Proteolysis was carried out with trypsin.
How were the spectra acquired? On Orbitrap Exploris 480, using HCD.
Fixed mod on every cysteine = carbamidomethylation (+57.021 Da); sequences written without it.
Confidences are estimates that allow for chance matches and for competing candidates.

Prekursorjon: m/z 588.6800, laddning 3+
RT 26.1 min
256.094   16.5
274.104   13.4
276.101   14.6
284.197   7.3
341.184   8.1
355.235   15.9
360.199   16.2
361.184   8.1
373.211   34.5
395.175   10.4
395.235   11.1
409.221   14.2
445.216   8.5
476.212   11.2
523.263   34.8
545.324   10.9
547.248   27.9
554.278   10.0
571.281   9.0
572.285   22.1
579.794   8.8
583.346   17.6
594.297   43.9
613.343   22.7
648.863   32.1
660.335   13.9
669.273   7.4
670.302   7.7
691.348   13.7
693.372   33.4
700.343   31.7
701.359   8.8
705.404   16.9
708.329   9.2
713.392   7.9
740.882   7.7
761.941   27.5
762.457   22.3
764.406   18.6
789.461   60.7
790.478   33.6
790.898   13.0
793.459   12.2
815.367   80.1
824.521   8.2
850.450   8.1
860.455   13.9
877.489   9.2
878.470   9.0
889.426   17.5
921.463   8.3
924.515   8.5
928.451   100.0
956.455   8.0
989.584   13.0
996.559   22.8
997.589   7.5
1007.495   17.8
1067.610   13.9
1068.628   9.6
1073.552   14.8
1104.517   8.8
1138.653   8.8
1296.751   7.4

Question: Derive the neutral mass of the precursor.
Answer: Mass (neutral) 1763.018 Da, computed as (m/z − 1.00728) × 3.

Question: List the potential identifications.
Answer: LQLLASAAGDIKPIPEK [firm]

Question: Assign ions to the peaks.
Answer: 355.235 -> b3 | 373.211 -> y3 | 583.346 -> y5 | 613.343 -> y12++ | 648.863 -> y13++ | 705.404 -> y14++ | 761.941 -> y15++ | 824.521 -> y7 | 1067.610 -> y10 | 1138.653 -> y11
Further peaks fit a co-eluting peptide: TFIDQYFSR (2+), giving 409.221 -> y3 | 572.285 -> y4 | 700.343 -> y5 | 815.367 -> y6 | 928.451 -> y7